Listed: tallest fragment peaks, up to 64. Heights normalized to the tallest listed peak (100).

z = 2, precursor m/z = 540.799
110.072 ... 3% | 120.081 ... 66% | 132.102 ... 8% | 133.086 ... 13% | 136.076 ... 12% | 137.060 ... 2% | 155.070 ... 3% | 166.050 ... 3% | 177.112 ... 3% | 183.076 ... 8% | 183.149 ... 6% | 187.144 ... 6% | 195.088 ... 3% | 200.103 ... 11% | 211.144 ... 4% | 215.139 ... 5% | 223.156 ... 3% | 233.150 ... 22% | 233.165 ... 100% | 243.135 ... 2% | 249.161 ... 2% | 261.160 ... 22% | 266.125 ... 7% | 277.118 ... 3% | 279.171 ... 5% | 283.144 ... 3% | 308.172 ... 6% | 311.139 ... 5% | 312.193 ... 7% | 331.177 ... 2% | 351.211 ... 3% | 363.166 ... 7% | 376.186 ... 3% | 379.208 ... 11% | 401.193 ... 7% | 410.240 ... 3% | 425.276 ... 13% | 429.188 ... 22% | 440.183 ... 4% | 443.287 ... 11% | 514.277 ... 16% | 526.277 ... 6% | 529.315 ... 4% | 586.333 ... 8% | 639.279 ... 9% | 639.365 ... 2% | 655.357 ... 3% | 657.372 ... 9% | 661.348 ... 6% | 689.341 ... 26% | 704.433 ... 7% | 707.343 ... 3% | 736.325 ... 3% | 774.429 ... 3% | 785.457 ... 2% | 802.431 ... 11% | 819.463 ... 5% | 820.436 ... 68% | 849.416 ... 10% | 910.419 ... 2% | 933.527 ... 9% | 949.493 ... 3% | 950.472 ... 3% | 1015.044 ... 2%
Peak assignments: 132.102 = y1, 279.171 = y2, 529.315 = y4, 586.333 = y5, 657.372 = y6, 820.436 = y7, 933.527 = y8, 261.160 = b2, 689.341 = b6, 802.431 = b7, 949.493 = b8, 233.165 = a2, 661.348 = a6, 774.429 = a7, 195.088 = GH internal, 266.125 = AGH internal, 308.172 = GHI internal, 379.208 = AGHI internal, 429.188 = YAGH internal, 110.072 = imm H, 120.081 = imm F, 136.076 = imm Y
ID: FLYAGHIFL (0.99)
PTMs: none
Elemental formula: C56H77N11O11
Calculated mass: 1079.5804 Da
Matched intensity: 63%
Backbone bonds with an ion: 8 of 8
Protein: DDB1- and CUL4-associated factor 15 (DCAF15, Q66K64)
Protein positions: 73-81
Neutral mass: 1079.583 Da
Residues the ladder does not order: none
Probably mixed in: AQYFEPLTL/2 at m/z 541.28, with 200.103 = b2, 233.150 = y2, 363.166 = b3, 443.287 = y4, 639.279 = b5, 736.325 = b6, 849.416 = b7

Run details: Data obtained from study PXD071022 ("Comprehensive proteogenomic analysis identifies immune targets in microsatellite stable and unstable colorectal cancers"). Species of origin: Homo sapiens. The sample: material: primary tumor tissue (colon); clinical group: colorectal adenocarcinoma; extract: HLA class I peptides (W6/32 immunoprecipitation). No enzymatic digestion preceded the measurement of these peptides. Source instrument: Orbitrap Ascend.